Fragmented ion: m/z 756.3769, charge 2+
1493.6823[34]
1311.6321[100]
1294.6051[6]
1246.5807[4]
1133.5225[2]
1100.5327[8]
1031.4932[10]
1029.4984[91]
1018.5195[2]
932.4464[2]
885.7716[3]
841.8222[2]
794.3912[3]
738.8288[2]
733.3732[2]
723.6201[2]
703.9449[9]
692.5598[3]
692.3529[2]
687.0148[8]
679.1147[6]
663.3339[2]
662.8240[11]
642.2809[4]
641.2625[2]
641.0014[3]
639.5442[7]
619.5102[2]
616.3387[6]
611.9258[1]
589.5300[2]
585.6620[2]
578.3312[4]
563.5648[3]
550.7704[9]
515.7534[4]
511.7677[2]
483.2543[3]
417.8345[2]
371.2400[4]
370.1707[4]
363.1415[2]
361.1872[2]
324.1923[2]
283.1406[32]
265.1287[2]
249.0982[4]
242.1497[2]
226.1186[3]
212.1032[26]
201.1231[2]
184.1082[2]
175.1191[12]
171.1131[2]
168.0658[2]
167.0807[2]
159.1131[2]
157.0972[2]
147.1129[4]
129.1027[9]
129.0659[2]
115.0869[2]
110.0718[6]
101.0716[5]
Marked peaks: y1 = 175.1191, y3 = 371.2400, y6 = 616.3387, y9 = 932.4464, y10 = 1029.4984, y11 = 1100.5327, y11 2+ = 550.7704, y13 = 1311.6321, b2 = 201.1231, b5 = 483.2543, y13-NH3 = 1294.6051, int PN-CO = 184.1082, int PN = 212.1032, int PNA = 283.1406, int SPNA = 370.1707
Potential peptides:
1. LSPNAPSNDTGSPVR, probability 0.99
Modifications: none
Matched intensity: 61%
Cleavages seen: 7 of 14
From protein: Flagellar Member 7 (Tb11.01.8650, Q380Z7)
Position in protein: 766-780
Neutral mass: 1510.739 Da

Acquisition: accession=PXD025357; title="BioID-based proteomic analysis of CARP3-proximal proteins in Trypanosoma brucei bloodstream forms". Species of origin: Trypanosoma brucei. Conditions of this sample: material: cells; time: bloodstream form. Digestion was done with trypsin. Data acquired on Q Exactive. Processing: isotope clusters collapsed and converted to charge 1; other peaks left as measured.